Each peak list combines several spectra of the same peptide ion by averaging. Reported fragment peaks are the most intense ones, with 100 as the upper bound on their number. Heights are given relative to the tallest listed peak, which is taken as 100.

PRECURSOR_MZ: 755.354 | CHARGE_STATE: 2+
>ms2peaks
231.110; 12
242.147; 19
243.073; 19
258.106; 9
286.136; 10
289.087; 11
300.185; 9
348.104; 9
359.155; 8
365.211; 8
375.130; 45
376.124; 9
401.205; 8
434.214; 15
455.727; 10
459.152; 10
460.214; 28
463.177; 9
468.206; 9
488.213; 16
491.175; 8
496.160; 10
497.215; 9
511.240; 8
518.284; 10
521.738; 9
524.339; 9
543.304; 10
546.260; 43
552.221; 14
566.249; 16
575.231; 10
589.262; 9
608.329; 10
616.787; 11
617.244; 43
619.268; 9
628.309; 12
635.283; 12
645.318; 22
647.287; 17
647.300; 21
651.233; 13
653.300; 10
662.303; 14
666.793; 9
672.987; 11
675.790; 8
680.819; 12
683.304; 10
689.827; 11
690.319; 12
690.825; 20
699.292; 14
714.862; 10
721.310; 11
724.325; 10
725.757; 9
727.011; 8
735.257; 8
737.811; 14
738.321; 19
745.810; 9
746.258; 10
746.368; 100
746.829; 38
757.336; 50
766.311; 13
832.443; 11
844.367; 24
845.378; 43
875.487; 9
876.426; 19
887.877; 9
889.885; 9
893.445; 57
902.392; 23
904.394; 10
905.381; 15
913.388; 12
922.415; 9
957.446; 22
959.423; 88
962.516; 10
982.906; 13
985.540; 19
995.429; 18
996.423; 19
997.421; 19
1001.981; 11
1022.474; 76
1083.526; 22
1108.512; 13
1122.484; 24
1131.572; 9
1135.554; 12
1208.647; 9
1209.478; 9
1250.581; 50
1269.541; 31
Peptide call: MQDIEFTVQENR
Confidence: 0.99
Modifications: none
Theoretical neutral mass: 1508.6929 Da
Matched intensity: 36%
Organism: Zea mays
Interpreted peaks:
y6 746.37
y8 1022.47
y7 893.45
y10 1250.58
b3 375.13
b5 617.24
y4 546.26
precursor-NH3^2 746.83
a4 460.21
y5 645.32
b2-NH3 243.07
y7-NH3 876.43
b4 488.21
y11-H2O^2 680.82
y9 1135.55
y11^2 iso1 690.32
y5-NH3 628.31
y11^2 689.83
y10-H2O^2 616.79
a5 589.26

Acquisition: Organism of origin: Zea mays. Note that fragmentation was by CID.